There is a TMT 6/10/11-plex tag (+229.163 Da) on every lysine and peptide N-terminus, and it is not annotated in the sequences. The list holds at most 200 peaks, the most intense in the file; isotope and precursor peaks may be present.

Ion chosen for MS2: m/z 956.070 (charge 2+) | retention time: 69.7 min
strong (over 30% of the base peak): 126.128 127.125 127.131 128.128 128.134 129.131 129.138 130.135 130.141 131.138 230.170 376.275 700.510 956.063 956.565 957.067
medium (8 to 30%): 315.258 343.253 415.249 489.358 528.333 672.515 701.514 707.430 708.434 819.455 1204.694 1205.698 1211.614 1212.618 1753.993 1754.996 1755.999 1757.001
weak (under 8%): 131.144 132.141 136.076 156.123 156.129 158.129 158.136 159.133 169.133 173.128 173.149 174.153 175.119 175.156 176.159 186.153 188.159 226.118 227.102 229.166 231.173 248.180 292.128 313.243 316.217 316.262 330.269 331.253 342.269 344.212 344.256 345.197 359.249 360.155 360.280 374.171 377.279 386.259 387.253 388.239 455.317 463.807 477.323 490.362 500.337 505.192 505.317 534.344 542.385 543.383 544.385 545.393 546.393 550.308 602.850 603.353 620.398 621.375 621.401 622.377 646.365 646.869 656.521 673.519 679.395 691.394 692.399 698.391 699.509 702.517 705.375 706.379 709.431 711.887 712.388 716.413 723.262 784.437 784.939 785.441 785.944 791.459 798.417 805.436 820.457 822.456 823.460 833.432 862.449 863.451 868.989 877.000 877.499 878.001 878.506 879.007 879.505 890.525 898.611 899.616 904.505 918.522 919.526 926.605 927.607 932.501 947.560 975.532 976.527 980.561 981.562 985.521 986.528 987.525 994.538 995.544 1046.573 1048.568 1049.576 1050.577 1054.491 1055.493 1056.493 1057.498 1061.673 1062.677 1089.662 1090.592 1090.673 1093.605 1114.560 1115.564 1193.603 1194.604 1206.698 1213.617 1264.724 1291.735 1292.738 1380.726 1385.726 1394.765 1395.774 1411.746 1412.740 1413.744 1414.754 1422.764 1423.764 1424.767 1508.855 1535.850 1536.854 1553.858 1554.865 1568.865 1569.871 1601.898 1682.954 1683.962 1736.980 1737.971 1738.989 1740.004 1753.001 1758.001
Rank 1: LKPEYDSMLK
Reliability: 90%
Modifications: only the fixed ones; Backbone bonds with an ion: 9 of 9; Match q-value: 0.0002; Precursor neutral mass: 1910.125 Da; Order taken from the database: none
Peak assignments: 126.13: tag reporter, 127.13: tag reporter, 127.13: tag reporter, 128.13: tag reporter, 128.13: tag reporter, 129.13: tag reporter, 129.14: tag reporter, 130.14: tag reporter, 130.14: tag reporter, 131.14: tag reporter, 131.14: tag reporter, 132.14: tag reporter isotope, 136.08: Imm-Y, 227.10: internal PE, 230.17: tag ion, 231.17: tag ion isotope, 315.26: a1, 316.26: a1 isotope, 343.25: b1, 344.26: b1 isotope, 359.25: y1-NH3, 376.28: y1, 377.28: y1 isotope, 455.32: internal KP, 489.36: y2, 490.36: y2 isotope, 505.19: internal PEYD, 602.85: b6^2, 603.35: b6^2 isotope, 620.40: y3, 621.40: y3 isotope, 646.37: b7^2, 646.87: b7^2 isotope, 672.52: a2, 673.52: a2 isotope, 700.51: b2, 701.51: b2 isotope, 702.52: b2 2nd isotope, 707.43: y4, 708.43: y4 isotope, 709.43: y4 2nd isotope, 711.89: b8^2, 712.39: b8^2 isotope, 723.26: internal PEYDSM, 784.94: y9^2, 785.44: y9^2 isotope, 785.94: y9^2 2nd isotope, 805.44: y5-NH3, 822.46: y5, 823.46: y5 isotope, 898.61: a4, 899.62: a4 isotope, 926.61: b4, 927.61: b4 isotope, 956.06: parent^2, 956.57: parent^2 isotope, 957.07: parent^2 2nd isotope, 985.52: y6, 986.53: y6 isotope, 987.53: y6 2nd isotope, 1061.67: a5, 1062.68: a5 isotope, 1089.66: b5, 1090.67: b5 isotope, 1114.56: y7, 1115.56: y7 isotope, 1193.60: y8-H2O, 1194.60: y8-H2O isotope, 1204.69: b6, 1205.70: b6 isotope, 1206.70: b6 2nd isotope, 1211.61: y8, 1212.62: y8 isotope, 1213.62: y8 2nd isotope, 1291.74: b7, 1292.74: b7 isotope, 1394.77: a8, 1395.77: a8 isotope, 1422.76: b8, 1423.76: b8 isotope, 1424.77: b8 2nd isotope, 1535.85: b9, 1536.85: b9 isotope, 1568.87: y9, 1569.87: y9 isotope

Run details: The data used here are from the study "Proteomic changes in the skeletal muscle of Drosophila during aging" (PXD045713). Taxon: Drosophila melanogaster. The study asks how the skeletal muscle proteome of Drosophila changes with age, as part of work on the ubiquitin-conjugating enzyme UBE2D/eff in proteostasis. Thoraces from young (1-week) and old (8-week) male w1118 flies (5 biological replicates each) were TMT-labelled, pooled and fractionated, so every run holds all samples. Recorded for this sample: run type: fraction series; strain: w1118; material: thorax (skeletal muscle), male; mixed conditions: age 1 week and 8 weeks; fraction: 2. The proteins were cleaved with trypsin. Mass spectrometer Orbitrap Fusion, fragmentation HCD.